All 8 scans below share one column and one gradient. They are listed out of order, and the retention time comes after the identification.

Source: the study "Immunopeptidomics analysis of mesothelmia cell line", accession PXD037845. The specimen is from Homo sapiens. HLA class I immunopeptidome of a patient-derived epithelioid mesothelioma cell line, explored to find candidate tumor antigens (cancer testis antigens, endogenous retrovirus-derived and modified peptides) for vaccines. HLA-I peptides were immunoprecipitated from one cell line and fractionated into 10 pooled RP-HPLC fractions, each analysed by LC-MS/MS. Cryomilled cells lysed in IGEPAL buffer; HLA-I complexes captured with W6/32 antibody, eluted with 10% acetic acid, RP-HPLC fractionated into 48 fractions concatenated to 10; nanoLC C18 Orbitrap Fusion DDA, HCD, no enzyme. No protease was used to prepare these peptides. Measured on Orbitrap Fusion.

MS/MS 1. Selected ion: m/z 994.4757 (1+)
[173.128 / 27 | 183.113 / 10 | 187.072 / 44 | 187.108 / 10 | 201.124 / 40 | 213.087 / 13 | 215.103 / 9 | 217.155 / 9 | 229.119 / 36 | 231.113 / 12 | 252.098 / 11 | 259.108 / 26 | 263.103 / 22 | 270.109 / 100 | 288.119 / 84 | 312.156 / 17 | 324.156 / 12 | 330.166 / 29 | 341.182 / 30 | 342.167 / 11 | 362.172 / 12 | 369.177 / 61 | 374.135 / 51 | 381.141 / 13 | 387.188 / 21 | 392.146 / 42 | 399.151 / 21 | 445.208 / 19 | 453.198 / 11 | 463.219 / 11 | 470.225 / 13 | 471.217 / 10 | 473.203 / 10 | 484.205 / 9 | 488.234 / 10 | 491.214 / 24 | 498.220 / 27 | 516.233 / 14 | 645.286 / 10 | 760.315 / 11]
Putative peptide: GETVEFDVV
Match probability: 99%
Assigned peaks:
mz,ion
187.072,b2
217.155,y2
288.119,b3
312.156,internal ETV-H2O
330.166,internal ETV
362.172,internal FDV
369.177,b4-H2O
374.135,internal EFD-H2O
387.188,b4
392.146,internal EFD
488.234,a5
491.214,internal VEFD
498.220,b5-H2O
516.233,b5
645.286,b6-H2O
760.315,b7-H2O
RT: 75.4 min

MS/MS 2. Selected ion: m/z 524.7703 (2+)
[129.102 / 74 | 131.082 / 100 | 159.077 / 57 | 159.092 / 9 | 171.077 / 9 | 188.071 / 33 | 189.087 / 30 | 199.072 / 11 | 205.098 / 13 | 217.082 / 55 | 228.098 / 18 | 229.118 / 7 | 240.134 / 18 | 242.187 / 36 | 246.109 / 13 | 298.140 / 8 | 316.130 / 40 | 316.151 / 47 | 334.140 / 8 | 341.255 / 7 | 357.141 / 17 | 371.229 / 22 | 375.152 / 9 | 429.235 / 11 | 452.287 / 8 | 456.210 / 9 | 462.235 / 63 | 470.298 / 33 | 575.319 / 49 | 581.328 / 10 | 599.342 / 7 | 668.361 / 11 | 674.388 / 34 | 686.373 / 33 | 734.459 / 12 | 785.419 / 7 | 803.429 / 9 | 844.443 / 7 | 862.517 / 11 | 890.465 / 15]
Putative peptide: SASEVLKEW
Match probability: 99%
Assigned peaks:
mz,ion
131.082,a2
159.077,b2
159.092,imm W
189.087,internal SE-CO
199.072,internal SE-H2O
205.098,y1
217.082,internal SE
228.098,b3-H2O
229.118,internal EV
242.187,internal LK
246.109,b3
298.140,internal SEV-H2O
316.130,y2-H2O
316.151,internal SEV
334.140,y2
341.255,internal VLK
357.141,b4-H2O
371.229,internal LKE
375.152,b4
429.235,internal SEVL
456.210,b5-H2O
462.235,y3
470.298,internal EVLK
575.319,y4
674.388,y5
785.419,y6-H2O
803.429,y6
844.443,b8
890.465,y7
RT: 51.6 min

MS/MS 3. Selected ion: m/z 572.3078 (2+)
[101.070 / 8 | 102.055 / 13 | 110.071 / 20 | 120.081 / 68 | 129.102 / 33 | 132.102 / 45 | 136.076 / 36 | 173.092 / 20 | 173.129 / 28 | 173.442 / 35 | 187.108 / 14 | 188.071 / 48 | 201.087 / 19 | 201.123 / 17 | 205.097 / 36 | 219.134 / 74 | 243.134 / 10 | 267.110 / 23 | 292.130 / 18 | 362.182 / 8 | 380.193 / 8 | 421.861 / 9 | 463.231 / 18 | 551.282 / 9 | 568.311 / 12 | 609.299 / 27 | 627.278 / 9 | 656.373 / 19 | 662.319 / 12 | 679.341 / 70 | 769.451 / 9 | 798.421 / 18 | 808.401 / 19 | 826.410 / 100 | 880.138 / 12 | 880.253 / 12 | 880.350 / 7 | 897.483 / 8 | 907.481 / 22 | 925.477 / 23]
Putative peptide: KAYTSQFVSL
Match probability: 99%
Assigned peaks:
mz,ion
101.070,imm Q
120.081,imm F
132.102,y1
136.076,imm Y
187.108,internal VS
201.123,y2-H2O
219.134,y2
551.282,b5
662.319,b6-NH3
679.341,b6
808.401,b7-H2O
826.410,b7
897.483,a8
925.477,b8
RT: 61.7 min

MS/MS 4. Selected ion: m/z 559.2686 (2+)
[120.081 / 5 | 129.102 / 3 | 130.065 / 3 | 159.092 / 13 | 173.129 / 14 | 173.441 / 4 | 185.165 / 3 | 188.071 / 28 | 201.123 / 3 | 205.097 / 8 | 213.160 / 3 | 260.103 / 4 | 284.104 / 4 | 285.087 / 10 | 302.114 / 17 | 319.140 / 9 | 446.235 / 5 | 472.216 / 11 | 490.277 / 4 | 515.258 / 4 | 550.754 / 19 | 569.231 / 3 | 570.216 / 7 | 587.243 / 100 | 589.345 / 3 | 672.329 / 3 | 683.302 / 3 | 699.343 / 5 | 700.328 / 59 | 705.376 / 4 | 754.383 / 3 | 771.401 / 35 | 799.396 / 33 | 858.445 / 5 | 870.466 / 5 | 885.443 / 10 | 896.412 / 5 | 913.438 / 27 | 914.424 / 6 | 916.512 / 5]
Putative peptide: READDIVNW
Match probability: 99%
Assigned peaks:
mz,ion
159.092,imm W
185.165,internal IV-CO
205.097,y1
213.160,internal IV
302.114,y2-NH3
319.140,y2
472.216,b4
550.754,p-NH3 2+
569.231,b5-H2O
570.216,b5-NH3
587.243,b5
672.329,a6
683.302,b6-NH3
700.328,b6
771.401,a7
799.396,b7
885.443,a8
896.412,b8-NH3
913.438,b8
RT: 58.4 min

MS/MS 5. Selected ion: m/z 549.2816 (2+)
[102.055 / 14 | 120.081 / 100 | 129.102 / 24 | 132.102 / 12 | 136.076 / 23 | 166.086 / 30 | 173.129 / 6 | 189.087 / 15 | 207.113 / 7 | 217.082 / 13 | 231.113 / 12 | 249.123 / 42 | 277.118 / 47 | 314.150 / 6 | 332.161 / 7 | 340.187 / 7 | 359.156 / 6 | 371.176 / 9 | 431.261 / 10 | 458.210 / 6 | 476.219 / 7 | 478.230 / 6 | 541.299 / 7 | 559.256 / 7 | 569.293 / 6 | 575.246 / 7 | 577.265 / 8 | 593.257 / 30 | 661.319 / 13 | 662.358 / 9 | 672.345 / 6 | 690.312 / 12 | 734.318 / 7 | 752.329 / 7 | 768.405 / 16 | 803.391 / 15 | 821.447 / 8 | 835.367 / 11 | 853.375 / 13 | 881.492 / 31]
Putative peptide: FEMSKETII
Match probability: 99%
Assigned peaks:
mz,ion
102.055,imm E
120.081,imm F
132.102,y1
249.123,a2
277.118,b2
476.219,internal EMSK
734.318,b6-H2O
752.329,b6
821.447,y7
835.367,b7-H2O
853.375,b7
Probably co-isolated: YAKDDPLEF/2 at m/z 549.26, with y1 166.086, b4 478.230, b5 593.257, b6 690.312, b7 803.391
RT: 57.0 min

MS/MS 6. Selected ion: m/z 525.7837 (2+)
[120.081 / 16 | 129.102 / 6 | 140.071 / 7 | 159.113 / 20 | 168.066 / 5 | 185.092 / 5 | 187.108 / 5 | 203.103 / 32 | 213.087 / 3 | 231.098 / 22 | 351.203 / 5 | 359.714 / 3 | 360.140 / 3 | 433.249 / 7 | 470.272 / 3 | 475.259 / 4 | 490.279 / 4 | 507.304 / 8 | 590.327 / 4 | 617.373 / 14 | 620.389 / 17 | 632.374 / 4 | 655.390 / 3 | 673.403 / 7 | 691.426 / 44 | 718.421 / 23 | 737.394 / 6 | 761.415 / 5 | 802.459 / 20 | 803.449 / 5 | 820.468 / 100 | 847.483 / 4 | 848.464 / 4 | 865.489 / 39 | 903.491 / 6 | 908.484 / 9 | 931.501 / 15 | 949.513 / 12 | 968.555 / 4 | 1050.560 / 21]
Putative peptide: TEEAIRKGF
Match probability: 99%
Assigned peaks:
mz,ion
120.081,imm F
203.103,a2
213.087,b2-H2O
231.098,b2
351.203,y3
360.140,b3
470.272,internal EAIR
475.259,y8 2+
490.279,y4-NH3
507.304,y4
620.389,y5
691.426,y6
802.459,y7-H2O
803.449,y7-NH3
820.468,y7
931.501,y8-H2O
949.513,y8
1050.560,p
RT: 25.7 min

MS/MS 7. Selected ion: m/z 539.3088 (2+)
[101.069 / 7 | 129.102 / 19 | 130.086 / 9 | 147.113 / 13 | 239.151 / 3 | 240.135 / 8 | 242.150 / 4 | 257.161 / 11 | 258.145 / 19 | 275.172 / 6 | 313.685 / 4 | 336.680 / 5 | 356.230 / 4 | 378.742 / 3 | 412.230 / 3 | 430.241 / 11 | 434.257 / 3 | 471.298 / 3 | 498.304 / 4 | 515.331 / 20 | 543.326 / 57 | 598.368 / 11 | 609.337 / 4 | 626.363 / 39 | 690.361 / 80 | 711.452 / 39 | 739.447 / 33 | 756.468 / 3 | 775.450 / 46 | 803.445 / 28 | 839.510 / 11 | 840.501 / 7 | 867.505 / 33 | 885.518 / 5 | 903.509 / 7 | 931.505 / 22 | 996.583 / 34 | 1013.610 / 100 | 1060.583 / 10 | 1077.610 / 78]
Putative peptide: RTATIM[Oxidation]IQK
Match probability: 99%
Assigned peaks:
mz,ion
129.102,y1-H2O
130.086,y1-NH3
147.113,y1
257.161,y2-H2O
258.145,y2-NH3
275.172,y2
336.680,b6-H2O 2+
412.230,b4-H2O
430.241,b4
515.331,a5
543.326,b5
626.363,b6-CH4SO
690.361,b6
739.447,b7-CH4SO
775.450,a7
803.445,b7
867.505,b8-CH4SO
903.509,a8
931.505,b8
1077.610,p
RT: 23.0 min

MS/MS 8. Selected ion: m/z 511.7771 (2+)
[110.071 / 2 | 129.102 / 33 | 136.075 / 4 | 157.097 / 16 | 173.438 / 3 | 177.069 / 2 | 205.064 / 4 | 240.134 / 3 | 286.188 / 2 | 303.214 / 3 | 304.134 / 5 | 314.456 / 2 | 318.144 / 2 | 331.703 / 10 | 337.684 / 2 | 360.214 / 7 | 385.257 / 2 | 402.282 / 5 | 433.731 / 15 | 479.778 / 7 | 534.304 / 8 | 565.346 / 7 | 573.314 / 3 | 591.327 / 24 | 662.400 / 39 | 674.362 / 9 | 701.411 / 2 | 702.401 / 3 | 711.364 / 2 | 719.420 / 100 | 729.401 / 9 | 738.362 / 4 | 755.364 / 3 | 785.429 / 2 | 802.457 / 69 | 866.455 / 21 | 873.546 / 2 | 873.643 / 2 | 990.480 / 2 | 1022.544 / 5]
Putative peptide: GVM[Oxidation]GPYVRK
Match probability: 99%
Assigned peaks:
mz,ion
129.102,a2
136.075,imm Y
157.097,b2
177.069,internal M[Oxidation]G-CO
205.064,internal M[Oxidation]G
240.134,b3-CH4SO
286.188,y2-NH3
303.214,y2
304.134,b3
318.144,internal GPY
331.703,y5 2+
360.214,y6 2+
385.257,y3-NH3
402.282,y3
433.731,y7 2+
479.778,p-CH4SO 2+
565.346,y4
662.400,y5
719.420,y6
802.457,y7-CH4SO
866.455,y7
1022.544,p
RT: 21.6 min